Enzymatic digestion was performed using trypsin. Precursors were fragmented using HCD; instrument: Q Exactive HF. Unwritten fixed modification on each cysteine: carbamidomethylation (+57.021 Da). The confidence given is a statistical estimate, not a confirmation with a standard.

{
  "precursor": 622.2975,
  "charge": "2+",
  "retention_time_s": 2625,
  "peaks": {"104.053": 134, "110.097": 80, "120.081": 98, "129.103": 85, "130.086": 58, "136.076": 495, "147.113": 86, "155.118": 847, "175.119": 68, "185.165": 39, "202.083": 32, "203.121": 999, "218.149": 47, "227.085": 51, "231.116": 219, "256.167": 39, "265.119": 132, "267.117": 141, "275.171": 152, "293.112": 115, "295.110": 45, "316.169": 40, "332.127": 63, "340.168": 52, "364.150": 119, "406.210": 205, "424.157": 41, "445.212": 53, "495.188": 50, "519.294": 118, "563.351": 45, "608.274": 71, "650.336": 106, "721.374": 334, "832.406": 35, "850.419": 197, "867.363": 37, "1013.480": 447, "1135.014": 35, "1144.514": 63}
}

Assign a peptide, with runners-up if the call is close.
VMYEAMLMGAK (prob. 99%)

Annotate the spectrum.
immonium M = 104.053; y1-H2O = 129.103; y1-NH3 = 130.086; immonium Y = 136.076; y1 = 147.113; a2 = 203.121; y2 = 218.149; b2 = 231.116; int. YE-CO = 265.119; int. MY-CO = 267.117; y3 = 275.171; int. YE = 293.112; int. MY = 295.110; int. AML = 316.169; int. EAM = 332.127; int. YEA = 364.150; y4 = 406.210; int. EAML = 445.212; int. MYEA = 495.188; y5 = 519.294; y6 = 650.336; y7 = 721.374; y8-H2O = 832.406; y8 = 850.419; y9 = 1013.480; y10 = 1144.514

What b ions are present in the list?
b2.

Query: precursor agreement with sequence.
Referenced to the computed m/z of 622.2978, the error is -0.5 ppm.

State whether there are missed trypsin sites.
Count: 0.